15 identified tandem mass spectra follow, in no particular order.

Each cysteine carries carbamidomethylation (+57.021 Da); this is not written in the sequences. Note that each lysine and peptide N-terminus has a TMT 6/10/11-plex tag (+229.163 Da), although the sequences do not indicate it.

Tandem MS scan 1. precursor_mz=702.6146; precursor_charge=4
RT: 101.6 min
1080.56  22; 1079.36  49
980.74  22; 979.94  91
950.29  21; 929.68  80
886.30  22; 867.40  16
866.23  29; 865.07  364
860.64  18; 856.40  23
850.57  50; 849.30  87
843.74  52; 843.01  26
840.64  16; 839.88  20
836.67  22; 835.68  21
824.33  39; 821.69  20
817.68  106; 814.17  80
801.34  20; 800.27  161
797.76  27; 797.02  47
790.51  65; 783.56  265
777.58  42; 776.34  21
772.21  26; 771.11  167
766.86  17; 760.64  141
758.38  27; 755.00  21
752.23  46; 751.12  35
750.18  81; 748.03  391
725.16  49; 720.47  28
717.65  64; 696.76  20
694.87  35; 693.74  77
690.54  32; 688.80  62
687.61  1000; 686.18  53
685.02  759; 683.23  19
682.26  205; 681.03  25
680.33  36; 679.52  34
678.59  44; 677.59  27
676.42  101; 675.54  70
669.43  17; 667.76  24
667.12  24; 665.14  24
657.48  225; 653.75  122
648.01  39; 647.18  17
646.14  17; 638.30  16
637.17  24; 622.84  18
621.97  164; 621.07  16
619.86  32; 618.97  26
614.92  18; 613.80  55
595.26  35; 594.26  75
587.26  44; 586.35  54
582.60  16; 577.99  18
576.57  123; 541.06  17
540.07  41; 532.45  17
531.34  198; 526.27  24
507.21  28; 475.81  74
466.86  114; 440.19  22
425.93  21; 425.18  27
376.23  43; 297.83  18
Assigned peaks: 440.19 y4, 748.03 y14(2+), 783.56 y15(2+) +A, 865.07 y16(2+) +Y, 929.68 y17(2+) +E, 979.94 y18(2+) +T, 653.75 y18(3+), 849.30 b5, 621.97 b8(2+) +TEY, 657.48 b9(2+) +A
Peptide call: MIYLVTEYASGGEIFDHLVAHGR
ID confidence: confident
Other candidates: n/a
Elemental formula: C125[13C]4H196N31[15N]O36S
Mass error: -0.8 ppm
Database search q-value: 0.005
Source protein: Serine/threonine-protein kinase SIK3 (Sik3, Q6P4S6)
Location: 137-159
Protein's organism: Mus musculus

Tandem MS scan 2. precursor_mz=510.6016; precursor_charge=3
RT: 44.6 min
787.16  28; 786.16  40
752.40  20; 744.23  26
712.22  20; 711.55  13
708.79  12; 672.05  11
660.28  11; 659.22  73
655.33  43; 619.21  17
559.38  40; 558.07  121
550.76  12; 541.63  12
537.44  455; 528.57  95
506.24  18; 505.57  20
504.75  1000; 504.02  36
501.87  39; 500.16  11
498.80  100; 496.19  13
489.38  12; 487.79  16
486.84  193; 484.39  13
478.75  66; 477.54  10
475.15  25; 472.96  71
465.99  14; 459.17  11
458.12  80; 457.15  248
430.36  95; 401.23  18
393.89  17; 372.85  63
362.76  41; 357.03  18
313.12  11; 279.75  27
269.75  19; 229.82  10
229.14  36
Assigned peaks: 457.15 y4, 558.07 y5 +T, 279.75 y5(2+), 744.23 y6 +W, 372.85 y6(2+), 786.16 b6, 486.84 b7(2+) +W, 537.44 b8(2+) +T, 430.36 y7(2+) or b2, 528.57 b8-18(2+) or b8-17(2+), 504.75 prec-18(3+), 458.12 y4+i
Peptide call: TVPGSDWTPNAR
ID confidence: fairly confident
Other candidates: n/a
Elemental formula: C64[13C]4H105N18[15N]O21
Mass error: -0.5 ppm
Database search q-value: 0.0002
Source protein: Methionine--tRNA ligase, cytoplasmic (Mars1, Q68FL6)
Location: 470-481
Protein's organism: Mus musculus

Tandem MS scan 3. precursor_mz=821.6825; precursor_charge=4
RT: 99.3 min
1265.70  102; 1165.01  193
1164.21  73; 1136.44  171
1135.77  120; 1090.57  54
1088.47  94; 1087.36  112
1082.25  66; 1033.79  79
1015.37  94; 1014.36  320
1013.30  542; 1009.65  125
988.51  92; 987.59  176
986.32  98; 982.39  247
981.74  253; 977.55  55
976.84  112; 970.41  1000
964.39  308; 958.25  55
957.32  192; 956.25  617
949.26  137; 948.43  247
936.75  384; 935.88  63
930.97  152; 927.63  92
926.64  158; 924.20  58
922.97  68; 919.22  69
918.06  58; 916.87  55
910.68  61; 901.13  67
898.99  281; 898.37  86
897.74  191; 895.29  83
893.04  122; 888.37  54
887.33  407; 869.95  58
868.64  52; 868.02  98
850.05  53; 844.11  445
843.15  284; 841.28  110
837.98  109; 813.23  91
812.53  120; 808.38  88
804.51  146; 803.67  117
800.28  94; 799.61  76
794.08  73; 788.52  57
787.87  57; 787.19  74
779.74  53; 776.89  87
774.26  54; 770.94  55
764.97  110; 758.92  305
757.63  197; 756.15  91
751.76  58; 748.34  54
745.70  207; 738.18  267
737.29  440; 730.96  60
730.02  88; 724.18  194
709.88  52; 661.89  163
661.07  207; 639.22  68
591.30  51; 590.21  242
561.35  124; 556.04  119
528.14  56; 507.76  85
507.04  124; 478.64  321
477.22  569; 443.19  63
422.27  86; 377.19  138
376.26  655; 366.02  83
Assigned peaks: 376.26 y1 +K, 477.22 y2 +T, 590.21 y3 +I, 737.29 y4 +F, 981.74 y16(2+), 1087.36 y18(2+) +PN, 730.02 b5, 843.15 b6 +L, 956.25 b7 +L, 1013.30 b8 +G, 774.26 b13(2+), 377.19 y1+i, 591.30 y3+i, 738.18 y4+i, 957.32 b7+i, 1014.36 b8+i
Peptide call: GEGEQLLGPPNPEGDNPESITSVFITK
ID confidence: fairly confident
Other candidates: n/a
Elemental formula: C139[13C]8H233N33[15N]2O49
Mass error: -0.5 ppm
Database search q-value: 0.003
Source protein: Transformation/transcription domain-associated protein (Trrap, Q80YV3)
Location: 488-514
Protein's organism: Mus musculus

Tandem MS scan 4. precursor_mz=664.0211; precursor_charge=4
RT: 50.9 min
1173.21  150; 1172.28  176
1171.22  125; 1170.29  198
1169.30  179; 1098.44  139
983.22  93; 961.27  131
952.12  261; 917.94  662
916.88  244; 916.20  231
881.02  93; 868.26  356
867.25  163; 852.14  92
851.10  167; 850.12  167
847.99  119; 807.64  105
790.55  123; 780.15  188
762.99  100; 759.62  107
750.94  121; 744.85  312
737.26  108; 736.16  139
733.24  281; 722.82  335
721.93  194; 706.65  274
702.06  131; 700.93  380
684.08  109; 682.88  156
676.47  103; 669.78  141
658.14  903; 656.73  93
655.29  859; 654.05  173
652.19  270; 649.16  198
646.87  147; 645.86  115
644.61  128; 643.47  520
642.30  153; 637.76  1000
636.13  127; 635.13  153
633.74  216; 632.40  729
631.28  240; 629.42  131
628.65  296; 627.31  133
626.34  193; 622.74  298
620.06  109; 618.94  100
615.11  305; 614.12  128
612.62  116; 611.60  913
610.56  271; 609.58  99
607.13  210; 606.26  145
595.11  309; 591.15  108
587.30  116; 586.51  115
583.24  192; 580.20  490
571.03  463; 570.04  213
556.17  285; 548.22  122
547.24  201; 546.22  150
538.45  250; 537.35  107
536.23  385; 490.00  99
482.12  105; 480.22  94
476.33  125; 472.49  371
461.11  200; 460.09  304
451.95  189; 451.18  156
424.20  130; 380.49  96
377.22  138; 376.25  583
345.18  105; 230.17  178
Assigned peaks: 376.25 y1 +K, 536.23 y2 +C, 744.85 y12(2+), 476.33 b2 +MD, 377.22 y1+i, 537.35 y2+i
Peptide call: MDPNCSCASDGSCSCAGACK
ID confidence: fairly confident
Other candidates: n/a
Elemental formula: C94[13C]8H167N29[15N]2O39S6
Mass error: -0.7 ppm
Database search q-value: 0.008
Source protein: Metallothionein-2 (Mt2, P02798)
Location: 1-20
Protein's organism: Mus musculus

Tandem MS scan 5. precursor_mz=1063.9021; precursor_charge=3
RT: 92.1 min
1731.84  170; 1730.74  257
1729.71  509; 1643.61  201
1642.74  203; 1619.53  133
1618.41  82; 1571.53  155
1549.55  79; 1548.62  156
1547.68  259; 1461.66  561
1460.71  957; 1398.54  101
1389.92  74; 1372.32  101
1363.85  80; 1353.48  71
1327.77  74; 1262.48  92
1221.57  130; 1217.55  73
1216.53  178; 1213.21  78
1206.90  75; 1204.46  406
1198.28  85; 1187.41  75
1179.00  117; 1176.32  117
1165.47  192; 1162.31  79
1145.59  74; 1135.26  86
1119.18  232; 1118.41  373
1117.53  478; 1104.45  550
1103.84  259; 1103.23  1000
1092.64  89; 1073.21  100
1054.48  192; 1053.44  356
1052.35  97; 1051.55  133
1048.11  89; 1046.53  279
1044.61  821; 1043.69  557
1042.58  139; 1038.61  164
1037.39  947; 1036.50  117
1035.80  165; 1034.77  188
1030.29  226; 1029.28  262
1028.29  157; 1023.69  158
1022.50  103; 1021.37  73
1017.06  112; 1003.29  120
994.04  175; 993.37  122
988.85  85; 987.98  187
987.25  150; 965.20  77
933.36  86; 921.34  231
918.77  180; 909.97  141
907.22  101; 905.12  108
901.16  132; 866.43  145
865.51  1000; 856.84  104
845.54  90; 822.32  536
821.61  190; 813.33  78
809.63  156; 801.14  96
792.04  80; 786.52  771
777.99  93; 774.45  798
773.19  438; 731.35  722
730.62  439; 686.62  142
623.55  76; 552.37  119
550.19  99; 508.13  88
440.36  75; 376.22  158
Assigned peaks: 376.22 y1 +K, 550.19 y3 +SS, 907.22 y6 +DEL, 552.37 y8(2+) +PV, 1216.53 y9 +I, 1460.71 y11 +PF, 1547.68 y12 +S, 774.45 y12(2+), 845.54 y14(2+) +AA, 993.37 y17(2+) +PAQ, 1037.39 y18(2+) +S, 1135.26 y20(2+) +PV, 1179.00 y21(2+) +S, 921.34 b7, 1117.53 b9 +PV, 1204.46 b10 +S, 1571.53 b14, 786.52 b14(2+), 1642.74 b15 +A, 822.32 b15(2+), 1729.71 b16 +S, 865.51 b16(2+), 1043.69 b19(2+) +PFI, 1092.64 b20(2+) +P, 1187.41 b10-17, 1398.54 b26-18(2+), 1118.41 b9+i, 1217.55 y9+i, 1461.66 y11+i, 1548.62 y12+i, 1643.61 b15+i, 1730.74 b16+i
Peptide call: VSTTTDSPVSPAQAASPFIPVDELSSK
ID confidence: confident
Other candidates: n/a
Elemental formula: C135[13C]8H231N31[15N]2O48
Mass error: -0.4 ppm
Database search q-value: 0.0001
Source protein: P2R1A-PPP2R2A-interacting phosphatase regulator 1 (Pabir1, Q9DB52)
Location: 258-284
Protein's organism: Mus musculus

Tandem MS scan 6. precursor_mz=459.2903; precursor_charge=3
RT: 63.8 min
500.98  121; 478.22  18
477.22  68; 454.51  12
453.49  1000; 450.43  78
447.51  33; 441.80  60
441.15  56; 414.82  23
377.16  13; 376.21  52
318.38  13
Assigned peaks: 376.21 y1 +K, 477.22 y2 +T, 414.82 b6(2+), 450.43 b7(2+) +A, 500.98 b8(2+) +T, 453.49 prec-18(3+), 377.16 y1+i, 478.22 y2+i
Peptide call: LGLDISATK
ID confidence: fairly confident
Other candidates: n/a
Elemental formula: C56[13C]8H112N12[15N]2O18
Mass error: +0.2 ppm
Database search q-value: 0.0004
Source protein: Phenylalanine--tRNA ligase beta subunit (Farsb, Q9WUA2)
Location: 427-435
Protein's organism: Mus musculus

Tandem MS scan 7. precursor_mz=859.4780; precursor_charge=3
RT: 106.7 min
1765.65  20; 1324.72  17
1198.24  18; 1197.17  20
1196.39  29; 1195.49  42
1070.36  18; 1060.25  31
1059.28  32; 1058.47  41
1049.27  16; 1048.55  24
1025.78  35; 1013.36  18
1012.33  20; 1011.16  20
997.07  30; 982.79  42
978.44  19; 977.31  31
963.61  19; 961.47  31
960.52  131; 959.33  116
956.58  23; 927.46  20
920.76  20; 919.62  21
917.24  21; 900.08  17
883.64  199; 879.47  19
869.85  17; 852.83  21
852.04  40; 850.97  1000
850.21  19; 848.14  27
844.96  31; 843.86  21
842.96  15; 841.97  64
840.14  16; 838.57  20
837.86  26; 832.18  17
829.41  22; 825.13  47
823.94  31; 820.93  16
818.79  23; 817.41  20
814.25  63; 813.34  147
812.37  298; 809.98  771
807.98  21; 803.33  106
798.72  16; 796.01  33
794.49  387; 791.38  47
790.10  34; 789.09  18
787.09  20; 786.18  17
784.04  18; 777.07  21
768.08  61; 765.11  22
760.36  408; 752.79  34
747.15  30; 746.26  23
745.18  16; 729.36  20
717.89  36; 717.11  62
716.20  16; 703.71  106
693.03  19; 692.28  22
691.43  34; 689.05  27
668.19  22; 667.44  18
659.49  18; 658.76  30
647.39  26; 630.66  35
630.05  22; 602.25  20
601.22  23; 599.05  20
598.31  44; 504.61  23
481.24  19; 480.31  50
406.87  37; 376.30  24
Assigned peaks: 376.30 y1 +K, 601.22 y3 +PQ, 812.37 y5 +PN, 959.33 y6 +F, 480.31 y6(2+), 1058.47 y7 +V, 691.43 y10(2+) +PLL, 765.11 y11(2+) +F, 917.24 b7, 1048.55 b8 +M, 1195.49 b9 +F, 598.31 b9(2+), 703.71 b11(2+) +PL, 760.36 b12(2+) +L, 794.49 y5-18, 813.34 y5+i, 1059.28 y7+i, 1196.39 b9+i
Peptide call: DLATEGTMFPLLVFPNPQK
ID confidence: fairly confident
Other candidates: n/a
Elemental formula: C114[13C]8H192N24[15N]2O32S
Mass error: -0.2 ppm
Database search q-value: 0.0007
Source protein: Vacuolar protein sorting 13D (Vps13d, B1ART2)
Location: 560-578
Protein's organism: Mus musculus

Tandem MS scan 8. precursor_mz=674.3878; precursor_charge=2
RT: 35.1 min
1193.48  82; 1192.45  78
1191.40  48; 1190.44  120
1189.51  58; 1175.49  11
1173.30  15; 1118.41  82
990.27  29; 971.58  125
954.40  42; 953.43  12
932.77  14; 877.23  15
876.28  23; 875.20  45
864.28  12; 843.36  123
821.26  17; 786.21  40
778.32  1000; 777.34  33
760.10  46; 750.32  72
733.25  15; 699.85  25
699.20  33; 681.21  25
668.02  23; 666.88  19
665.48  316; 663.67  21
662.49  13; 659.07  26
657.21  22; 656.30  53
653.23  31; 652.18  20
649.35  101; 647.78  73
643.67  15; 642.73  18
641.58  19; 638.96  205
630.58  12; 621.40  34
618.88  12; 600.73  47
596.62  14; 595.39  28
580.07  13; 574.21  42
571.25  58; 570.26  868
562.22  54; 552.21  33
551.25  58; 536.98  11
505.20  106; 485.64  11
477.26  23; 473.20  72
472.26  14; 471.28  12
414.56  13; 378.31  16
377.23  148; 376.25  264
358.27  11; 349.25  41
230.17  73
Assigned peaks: 376.25 y1 +K, 473.20 y2 +P, 570.26 y3 +P, 843.36 y6 +GSE, 971.58 y7 +Q, 505.20 b2 +FQ, 562.22 b3 +G, 649.35 b4 +S, 778.32 b5 +E, 349.25 a1, 477.26 a2, 750.32 a5, 665.48 prec-18(2+), 571.25 y3+i
Peptide call: FQGSEPPK
ID confidence: confident
Other candidates: n/a
Elemental formula: C56[13C]8H100N12[15N]2O17
Mass error: +0.8 ppm
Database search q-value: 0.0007
Source protein: Gamma-aminobutyric acid type B receptor subunit 2 (Gabbr2, Q80T41)
Location: 457-464
Protein's organism: Mus musculus

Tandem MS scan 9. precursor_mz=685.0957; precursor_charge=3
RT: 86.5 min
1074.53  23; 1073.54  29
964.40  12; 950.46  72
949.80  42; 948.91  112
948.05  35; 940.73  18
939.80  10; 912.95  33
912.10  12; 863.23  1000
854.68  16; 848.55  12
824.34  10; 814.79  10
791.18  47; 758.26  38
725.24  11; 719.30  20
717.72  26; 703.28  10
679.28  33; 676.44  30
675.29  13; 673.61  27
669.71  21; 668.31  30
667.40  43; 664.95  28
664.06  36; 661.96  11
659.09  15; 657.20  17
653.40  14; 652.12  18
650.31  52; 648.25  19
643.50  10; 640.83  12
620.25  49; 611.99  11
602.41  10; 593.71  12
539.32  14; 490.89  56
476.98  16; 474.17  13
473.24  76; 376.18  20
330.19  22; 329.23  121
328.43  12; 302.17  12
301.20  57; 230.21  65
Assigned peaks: 376.18 y1 +K, 473.24 y2 +P, 620.25 y3 +F, 1073.54 y8, 863.23 y13(2+), 329.23 b1 +V, 490.89 b6(2+), 791.18 b12(2+), 301.20 a1, 679.28 prec-18(3+), 474.17 y2+i, 1074.53 y8+i
Peptide call: VPLWVRPGSLVFPK
ID confidence: confident
Other candidates: n/a
Elemental formula: C95[13C]8H163N21[15N]2O20
Mass error: -0.1 ppm
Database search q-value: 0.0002
Source protein: NADPH-dependent diflavin oxidoreductase 1 (Ndor1, A2AI05)
Location: 435-448
Protein's organism: Mus musculus

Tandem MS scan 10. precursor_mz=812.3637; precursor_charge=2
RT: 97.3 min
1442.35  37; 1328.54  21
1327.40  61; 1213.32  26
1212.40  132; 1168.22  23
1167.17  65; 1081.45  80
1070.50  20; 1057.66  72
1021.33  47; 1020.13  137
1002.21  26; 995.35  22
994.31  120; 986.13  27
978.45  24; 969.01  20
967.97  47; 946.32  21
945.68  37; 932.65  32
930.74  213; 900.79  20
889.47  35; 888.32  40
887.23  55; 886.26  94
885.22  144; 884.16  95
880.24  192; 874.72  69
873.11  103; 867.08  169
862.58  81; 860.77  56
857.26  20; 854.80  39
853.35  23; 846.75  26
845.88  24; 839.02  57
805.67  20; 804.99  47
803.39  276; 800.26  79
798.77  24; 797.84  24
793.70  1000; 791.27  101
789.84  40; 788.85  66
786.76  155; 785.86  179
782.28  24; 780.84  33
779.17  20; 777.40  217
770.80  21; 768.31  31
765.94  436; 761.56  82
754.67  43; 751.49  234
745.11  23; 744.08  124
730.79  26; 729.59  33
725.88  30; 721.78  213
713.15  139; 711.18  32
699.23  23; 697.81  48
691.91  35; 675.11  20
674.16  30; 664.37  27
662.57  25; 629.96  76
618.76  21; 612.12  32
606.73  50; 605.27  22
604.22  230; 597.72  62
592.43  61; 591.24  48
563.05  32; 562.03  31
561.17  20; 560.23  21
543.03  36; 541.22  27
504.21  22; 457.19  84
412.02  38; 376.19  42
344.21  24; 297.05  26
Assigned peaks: 297.05 y2 +DY, 412.02 y3 +D, 543.03 y4 +M, 629.96 y5 +S, 744.08 y6 +N, 873.11 y7 +E, 1020.13 y8 +F, 1167.17 y9 +F, 344.21 b1 +N, 457.19 b2 +I, 604.22 b3 +F, 751.49 b4 +F, 880.24 b5 +E, 994.31 b6 +N, 1081.45 b7 +S, 1212.40 b8 +M, 1327.40 b9 +D, 1442.35 b10 +D, 612.12 y5-18, 1002.21 y8-18, 803.39 prec-18(2+), 605.27 b3+i, 745.11 y6+i, 995.35 b6+i, 1021.33 y8+i, 1168.22 y9+i, 1213.32 b8+i, 1328.54 b9+i
Peptide call: NIFFENSMDDY
ID confidence: confident
Other candidates: n/a
Elemental formula: C70[13C]4H103N14[15N]O24S
Mass error: +0.2 ppm
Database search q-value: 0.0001
Source protein: Protein SCAI (Scai, Q8C8N2)
Location: 596-606
Protein's organism: Mus musculus

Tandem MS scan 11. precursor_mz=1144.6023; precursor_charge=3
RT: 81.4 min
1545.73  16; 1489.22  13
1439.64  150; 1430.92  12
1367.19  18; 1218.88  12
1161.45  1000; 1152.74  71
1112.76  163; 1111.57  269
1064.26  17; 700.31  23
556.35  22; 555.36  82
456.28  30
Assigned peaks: 700.31 y6, 1161.45 y18(2+), 1439.64 y23(2+), 555.36 b3 +LLV, 1111.57 b8, 556.35 b3+i
Peptide call: LLVPCALDPPNTNCYVCASKPEVTVR
ID confidence: fairly confident
Other candidates: n/a
Elemental formula: C144[13C]8H249N37[15N]2O44S3
Mass error: +1.0 ppm
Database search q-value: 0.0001
Source protein: SUMO-activating enzyme subunit 2 (Uba2, Q9Z1F9)
Location: 426-451
Protein's organism: Mus musculus

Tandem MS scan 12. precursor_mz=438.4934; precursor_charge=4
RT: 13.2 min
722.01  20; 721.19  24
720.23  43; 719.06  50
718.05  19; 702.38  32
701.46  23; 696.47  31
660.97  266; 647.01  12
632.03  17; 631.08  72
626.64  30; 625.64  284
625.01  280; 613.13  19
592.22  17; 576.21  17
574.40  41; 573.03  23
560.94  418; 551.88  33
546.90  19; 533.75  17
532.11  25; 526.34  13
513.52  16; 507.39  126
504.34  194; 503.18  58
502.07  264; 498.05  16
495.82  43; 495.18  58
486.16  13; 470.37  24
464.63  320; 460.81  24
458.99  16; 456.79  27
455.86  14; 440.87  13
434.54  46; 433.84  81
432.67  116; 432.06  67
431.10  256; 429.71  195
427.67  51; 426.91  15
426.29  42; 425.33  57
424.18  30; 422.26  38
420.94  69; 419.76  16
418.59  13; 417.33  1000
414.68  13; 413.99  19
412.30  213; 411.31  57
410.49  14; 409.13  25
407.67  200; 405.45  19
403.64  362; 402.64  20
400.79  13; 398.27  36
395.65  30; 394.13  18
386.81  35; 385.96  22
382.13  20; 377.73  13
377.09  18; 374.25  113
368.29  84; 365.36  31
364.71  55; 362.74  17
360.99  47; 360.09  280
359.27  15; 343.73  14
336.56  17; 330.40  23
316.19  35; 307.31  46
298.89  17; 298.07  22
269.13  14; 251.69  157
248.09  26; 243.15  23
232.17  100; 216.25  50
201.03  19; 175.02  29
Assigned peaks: 175.02 y1 +R, 232.17 y2 +G, 360.09 y3 +Q, 502.07 y5 +AA, 251.69 y5(2+), 504.34 b7(2+), 560.94 b8(2+) +L, 374.25 b8(3+), 625.64 b9(2+) +E, 417.33 b9(3+), 464.63 b11(3+) +AA, 507.39 b12(3+) +Q, 431.10 y4 or b2, 660.97 y12(2+) or b10(2+), 360.99 y3+i, 503.18 y5+i
Peptide call: SNHRPVSLEAAQGR
ID confidence: confident
Other candidates: n/a
Elemental formula: C70[13C]4H124N25[15N]O23
Mass error: +0.4 ppm
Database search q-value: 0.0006
Source protein: Low-density lipoprotein receptor-related protein 3 (Lrp3, E9Q1T6)
Location: 350-363
Protein's organism: Mus musculus

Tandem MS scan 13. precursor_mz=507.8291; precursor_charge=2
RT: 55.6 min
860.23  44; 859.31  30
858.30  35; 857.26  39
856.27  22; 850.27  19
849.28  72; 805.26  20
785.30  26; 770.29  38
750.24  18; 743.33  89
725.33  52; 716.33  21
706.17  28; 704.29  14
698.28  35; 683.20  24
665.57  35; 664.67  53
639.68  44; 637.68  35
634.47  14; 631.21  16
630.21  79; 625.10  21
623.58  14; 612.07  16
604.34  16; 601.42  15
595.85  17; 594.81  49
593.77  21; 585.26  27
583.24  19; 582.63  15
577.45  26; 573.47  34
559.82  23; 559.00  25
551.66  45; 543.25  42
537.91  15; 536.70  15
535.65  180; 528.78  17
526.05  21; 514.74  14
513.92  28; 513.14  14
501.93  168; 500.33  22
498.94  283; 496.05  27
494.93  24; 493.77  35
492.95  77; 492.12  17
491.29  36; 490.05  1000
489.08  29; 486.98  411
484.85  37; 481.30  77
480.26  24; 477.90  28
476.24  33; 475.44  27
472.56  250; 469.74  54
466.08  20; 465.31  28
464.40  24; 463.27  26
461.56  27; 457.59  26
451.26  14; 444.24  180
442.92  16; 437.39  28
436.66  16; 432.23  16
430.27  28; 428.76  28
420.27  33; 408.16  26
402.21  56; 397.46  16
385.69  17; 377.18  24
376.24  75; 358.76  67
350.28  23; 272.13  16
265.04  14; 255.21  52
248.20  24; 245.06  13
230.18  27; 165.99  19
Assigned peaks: 585.26 y5, 698.28 y6 +L, 430.27 b2 +SL, 543.25 b3 +L, 630.21 b4 +S, 743.33 b5 +L, 725.33 b5-18, 402.21 a2, 498.94 prec-18(2+), 631.21 b4+i
Peptide call: SLLSLPR
ID confidence: fairly confident
Other candidates: n/a
Elemental formula: C43[13C]4H84N11[15N]O12
Mass error: +0.0 ppm
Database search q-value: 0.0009
Source protein: Histone-lysine N-methyltransferase EHMT2 (Ehmt2, Q9Z148)
Location: 41-47
Protein's organism: Mus musculus

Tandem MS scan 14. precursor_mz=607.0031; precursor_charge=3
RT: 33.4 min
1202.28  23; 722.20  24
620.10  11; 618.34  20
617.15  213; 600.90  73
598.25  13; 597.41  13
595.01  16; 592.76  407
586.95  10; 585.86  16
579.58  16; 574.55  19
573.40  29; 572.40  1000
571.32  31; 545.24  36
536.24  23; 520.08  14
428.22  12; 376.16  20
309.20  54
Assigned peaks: 617.15 y4, 309.20 y4(2+), 545.24 b9(2+), 1202.28 b10 +L, 722.20 b13(2+) +PGS, 536.24 b9-18(2+), 592.76 b10-18(2+), 600.90 prec-18(3+), 618.34 y4+i
Peptide call: TAANSQGETLPGSK
ID confidence: fairly confident
Other candidates: n/a
Elemental formula: C71[13C]8H133N19[15N]2O27
Mass error: -0.8 ppm
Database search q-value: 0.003
Source protein: Armadillo repeat containing, X-linked 4 (Armcx4, E9PWM3)
Location: 724-737
Protein's organism: Mus musculus

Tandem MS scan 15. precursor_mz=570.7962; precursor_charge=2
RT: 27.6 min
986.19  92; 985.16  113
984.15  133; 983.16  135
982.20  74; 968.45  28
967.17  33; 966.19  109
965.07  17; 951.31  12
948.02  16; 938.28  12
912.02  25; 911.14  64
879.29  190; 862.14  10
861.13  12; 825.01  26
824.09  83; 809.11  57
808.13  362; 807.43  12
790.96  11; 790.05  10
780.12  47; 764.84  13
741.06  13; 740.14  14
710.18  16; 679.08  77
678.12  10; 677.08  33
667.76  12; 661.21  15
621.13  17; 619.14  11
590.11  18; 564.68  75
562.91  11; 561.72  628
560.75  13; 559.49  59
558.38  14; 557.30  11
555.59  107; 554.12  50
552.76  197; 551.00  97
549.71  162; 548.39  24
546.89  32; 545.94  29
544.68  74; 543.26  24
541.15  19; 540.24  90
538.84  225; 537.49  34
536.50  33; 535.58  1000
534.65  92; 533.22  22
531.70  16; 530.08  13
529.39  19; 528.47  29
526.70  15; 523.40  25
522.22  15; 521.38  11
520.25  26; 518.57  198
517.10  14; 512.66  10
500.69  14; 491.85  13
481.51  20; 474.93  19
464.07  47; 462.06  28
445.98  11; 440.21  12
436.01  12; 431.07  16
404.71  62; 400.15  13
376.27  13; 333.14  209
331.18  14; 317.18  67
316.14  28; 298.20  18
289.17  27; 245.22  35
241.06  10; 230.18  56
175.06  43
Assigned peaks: 175.06 y1 +R, 333.14 y3 +AS, 462.06 y4 +E, 677.08 y6 +SQ, 824.09 y7 +F, 464.07 b2 +SF, 551.00 b3 +S, 679.08 b4 +Q, 808.13 b5 +E, 879.29 b6 +A, 966.19 b7 +S, 533.22 b3-18, 780.12 a5, 561.72 prec-18(2+), 678.12 y6+i, 809.11 b5+i, 825.01 y7+i, 967.17 b7+i
Peptide call: SFSQEASR
ID confidence: confident
Other candidates: n/a
Elemental formula: C45[13C]4H78N13[15N]O17
Mass error: +0.4 ppm
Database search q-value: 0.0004
Source protein: F-actin-uncapping protein LRRC16A (Carmil1, Q6EDY6)
Location: 1326-1333
Protein's organism: Mus musculus

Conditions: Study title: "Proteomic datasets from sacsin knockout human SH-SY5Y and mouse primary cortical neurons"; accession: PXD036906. organism=Mus musculus. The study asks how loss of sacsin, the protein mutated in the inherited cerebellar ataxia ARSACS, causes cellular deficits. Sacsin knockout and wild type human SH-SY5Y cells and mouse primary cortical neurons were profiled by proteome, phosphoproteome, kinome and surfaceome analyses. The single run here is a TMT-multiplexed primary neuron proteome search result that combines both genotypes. Enzyme used for proteolysis: trypsin. Fragmentation: CID. The fragment scans are low resolution (about ±0.5 m/z).